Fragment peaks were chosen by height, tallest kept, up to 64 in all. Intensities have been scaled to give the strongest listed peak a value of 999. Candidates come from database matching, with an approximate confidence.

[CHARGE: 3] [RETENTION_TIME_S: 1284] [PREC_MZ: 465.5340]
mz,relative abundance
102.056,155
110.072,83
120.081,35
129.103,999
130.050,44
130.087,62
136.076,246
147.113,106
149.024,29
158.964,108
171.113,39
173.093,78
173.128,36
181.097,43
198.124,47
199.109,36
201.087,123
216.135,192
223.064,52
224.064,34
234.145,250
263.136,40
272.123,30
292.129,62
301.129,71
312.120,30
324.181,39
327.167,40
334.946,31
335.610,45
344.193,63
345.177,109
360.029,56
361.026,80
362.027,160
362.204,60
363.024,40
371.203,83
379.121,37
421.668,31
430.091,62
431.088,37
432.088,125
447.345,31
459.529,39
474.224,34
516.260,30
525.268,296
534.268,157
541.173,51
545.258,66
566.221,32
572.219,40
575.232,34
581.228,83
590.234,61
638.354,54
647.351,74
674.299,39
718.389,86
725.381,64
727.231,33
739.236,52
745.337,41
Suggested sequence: TEINSDDEQESK
Reliability: 0.65
Alternative assignments: none
Observed mass: 1393.580 Da
Annotation: E immonium 102.056; y1-H2O 129.103; y1-NH3 130.087; y1 147.113; y3-H2O^2 173.093; y2-H2O 216.135; y2 234.145; y3-H2O 345.177; p-H2O^3 459.529; y4-NH3 474.224; b5 545.258

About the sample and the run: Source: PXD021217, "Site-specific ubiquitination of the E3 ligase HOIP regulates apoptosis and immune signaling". The sample material stems from Homo sapiens. Protease: trypsin. Fragment spectra were generated by HCD and measured on Q Exactive.